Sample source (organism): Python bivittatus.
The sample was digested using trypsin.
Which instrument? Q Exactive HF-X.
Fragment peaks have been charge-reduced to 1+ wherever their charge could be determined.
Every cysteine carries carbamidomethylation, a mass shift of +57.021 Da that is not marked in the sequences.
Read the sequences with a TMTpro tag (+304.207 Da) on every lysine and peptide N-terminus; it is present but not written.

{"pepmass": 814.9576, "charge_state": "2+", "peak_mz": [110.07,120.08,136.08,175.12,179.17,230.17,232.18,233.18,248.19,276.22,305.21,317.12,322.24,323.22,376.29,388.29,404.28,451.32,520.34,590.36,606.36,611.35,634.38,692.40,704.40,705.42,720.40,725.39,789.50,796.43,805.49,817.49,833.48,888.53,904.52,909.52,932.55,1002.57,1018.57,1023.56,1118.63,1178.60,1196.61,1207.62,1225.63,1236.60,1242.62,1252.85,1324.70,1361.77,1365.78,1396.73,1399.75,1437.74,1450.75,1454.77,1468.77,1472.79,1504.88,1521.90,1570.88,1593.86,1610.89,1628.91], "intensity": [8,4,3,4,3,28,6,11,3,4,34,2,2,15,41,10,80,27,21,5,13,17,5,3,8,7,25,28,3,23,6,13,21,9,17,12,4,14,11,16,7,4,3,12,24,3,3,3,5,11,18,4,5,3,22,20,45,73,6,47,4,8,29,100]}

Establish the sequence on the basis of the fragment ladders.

In neutral form, the 2+ precursor at m/z 814.9576 has a mass of 1627.901 Da.

y series read C-terminus first; origin at water plus a proton (19.018):
y1 451.32: +432.30 = K(+304.21)
y2 611.35: +160.03 = C(+57.02)
y3 725.39: +114.04 = N
y4 796.43: +71.04 = A
y5 909.52: +113.09 = L/I
y6 1023.56: +114.04 = N
y(n) 1225.63: +202.07 = a gap that could be A + M, or D + S
The gap from the last y ion to the whole peptide (MH+) is 403.28, which corresponds to V with the terminal +304.21

The b ions, taken from the N-terminus, build up from a proton (1.007):
b1 404.28: +403.27 = V with the terminal +304.21
b(n) 606.36: +202.08 = a gap that could be A + M, or T + T
b(n) 720.40: +114.04 = N
b(n) 833.48: +113.08 = L/I
b(n) 904.52: +71.04 = A
b(n) 1018.57: +114.05 = N
b(n) 1178.60: +160.03 = C(+57.02)
From the last b ion to the whole peptide (MH+, less water): 432.30 = K(+304.21)

Partial sequence: V<202.08>NLANCK. L = Leu or Ile.

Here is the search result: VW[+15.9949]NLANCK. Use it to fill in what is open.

W[+15.9949] weighs 202.074, for the gap of 202.08.
Its calculated mass is 1627.900 Da, and the precursor gives 1627.901.

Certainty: 90%
Interpreted peaks: 1628.91 [prec] | 404.28 [b1] | 376.29 [a1] | 305.21 [whole tag] | 725.39 [y3] | 451.32 [y1] | 720.40 [b3] | 1225.63 [y7] | 796.43 [y4] | 833.48 [b4] | 904.52 [b5] | 611.35 [y2] | 1023.56 [y6] | 606.36 [b2] | 909.52 [y5] | 1018.57 [b6] | 805.49 [a4] | 1178.60 [b7] | 692.40 [a3]